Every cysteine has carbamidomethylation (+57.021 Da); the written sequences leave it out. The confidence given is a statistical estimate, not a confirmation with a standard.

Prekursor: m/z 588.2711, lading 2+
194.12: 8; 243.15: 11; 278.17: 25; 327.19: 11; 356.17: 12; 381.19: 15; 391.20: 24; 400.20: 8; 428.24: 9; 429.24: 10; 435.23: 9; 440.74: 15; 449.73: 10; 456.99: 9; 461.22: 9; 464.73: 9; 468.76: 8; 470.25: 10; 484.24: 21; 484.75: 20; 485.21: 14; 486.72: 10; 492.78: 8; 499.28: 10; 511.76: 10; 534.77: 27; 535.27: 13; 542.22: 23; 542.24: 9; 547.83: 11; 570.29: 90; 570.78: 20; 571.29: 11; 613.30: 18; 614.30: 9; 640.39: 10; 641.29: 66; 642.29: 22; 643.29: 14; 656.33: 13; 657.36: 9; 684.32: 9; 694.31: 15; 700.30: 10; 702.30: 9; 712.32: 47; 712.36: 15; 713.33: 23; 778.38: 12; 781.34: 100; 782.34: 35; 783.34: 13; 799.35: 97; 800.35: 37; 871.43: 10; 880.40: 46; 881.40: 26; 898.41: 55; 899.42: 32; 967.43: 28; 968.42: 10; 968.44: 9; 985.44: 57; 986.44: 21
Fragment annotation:
| m/z | ion |
|---|---|
| 278.17 | y3 |
| 535.27 | y6 |
| 356.17 | b3 |
| 485.21 | b4 |
| 542.22 | b5 |
| 641.29 | b6 |
| 712.32 | b7 |
| 799.35 | b8 |
| 898.41 | b9 |
| 985.44 | b10 |
| 694.31 | b7-H2O |
| 781.34 | b8-H2O |
| 880.40 | b9-H2O |
| 967.43 | b10-H2O |
| 642.29 | b6 M+1 |
| 782.34 | b8-H2O M+1 |
| 800.35 | b8 M+1 |
| 881.40 | b9-H2O M+1 |
| 899.42 | b9 M+1 |
| 968.42 | b10-H2O M+1 |
| 986.44 | b10 M+1 |
ID: SHMEGVASVSTA (confidence 99%)
Modified residues: none
Calculated mass: 1174.5288 Da
Precursor mass error: -1.0 ppm
Explained intensity: 56%
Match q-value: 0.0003
Species: Homo sapiens
Termini: one end was not made by the enzyme

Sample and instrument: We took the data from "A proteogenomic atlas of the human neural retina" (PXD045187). Sample: Homo sapiens. Recorded for this sample: material: neural retina; clinical group: healthy (no visual impairment). Peptides were generated by digestion with chymotrypsin. The mass spectrometer used for acquisition was timsTOF Pro 2. MS2 resolution: low (0.5 m/z tolerance).